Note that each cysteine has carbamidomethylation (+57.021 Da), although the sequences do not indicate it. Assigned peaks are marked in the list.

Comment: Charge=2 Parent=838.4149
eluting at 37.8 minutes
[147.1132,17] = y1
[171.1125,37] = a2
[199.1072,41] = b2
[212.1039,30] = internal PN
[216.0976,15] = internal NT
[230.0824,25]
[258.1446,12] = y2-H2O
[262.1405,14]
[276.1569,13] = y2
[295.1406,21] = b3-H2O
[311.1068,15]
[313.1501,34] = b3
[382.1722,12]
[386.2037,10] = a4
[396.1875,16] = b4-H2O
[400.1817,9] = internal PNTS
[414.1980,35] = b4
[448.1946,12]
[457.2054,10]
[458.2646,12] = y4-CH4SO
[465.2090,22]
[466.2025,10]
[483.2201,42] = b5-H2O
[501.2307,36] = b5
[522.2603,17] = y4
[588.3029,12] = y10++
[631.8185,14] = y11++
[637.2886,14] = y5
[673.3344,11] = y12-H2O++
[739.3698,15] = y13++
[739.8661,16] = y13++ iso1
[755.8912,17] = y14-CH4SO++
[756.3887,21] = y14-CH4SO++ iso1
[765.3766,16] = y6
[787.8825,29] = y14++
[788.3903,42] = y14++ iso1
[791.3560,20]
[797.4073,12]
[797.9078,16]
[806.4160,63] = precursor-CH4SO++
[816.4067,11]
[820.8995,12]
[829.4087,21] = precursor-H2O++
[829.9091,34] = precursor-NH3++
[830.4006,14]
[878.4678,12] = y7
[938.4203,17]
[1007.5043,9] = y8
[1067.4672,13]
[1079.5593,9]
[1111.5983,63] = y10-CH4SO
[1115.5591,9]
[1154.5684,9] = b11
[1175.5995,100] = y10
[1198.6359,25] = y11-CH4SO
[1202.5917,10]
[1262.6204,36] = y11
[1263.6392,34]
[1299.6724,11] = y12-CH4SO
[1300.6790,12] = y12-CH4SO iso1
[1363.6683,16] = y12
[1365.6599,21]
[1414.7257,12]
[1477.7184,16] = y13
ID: TPNTSPAELKDM(ox)VEK - secure
Modifications: oxidation on M12
Elemental formula: C70H118N18O27S
Mass error: +1.1 ppm
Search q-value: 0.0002
Source protein: Vitamin D-binding protein (Gc, P21614)
Position in protein: 430-444
Protein's organism: Mus musculus

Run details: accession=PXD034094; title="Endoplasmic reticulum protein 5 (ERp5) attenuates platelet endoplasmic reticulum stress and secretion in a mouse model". Material from Mus musculus was analysed. Conditions of this sample: genotype: wild type; material: platelet releasate; treatment: thrombin 0.5 U/ml; time: 5 min; sex: male. Enzyme used for proteolysis: trypsin. Mass spectrometer Q Exactive HF, fragmentation HCD.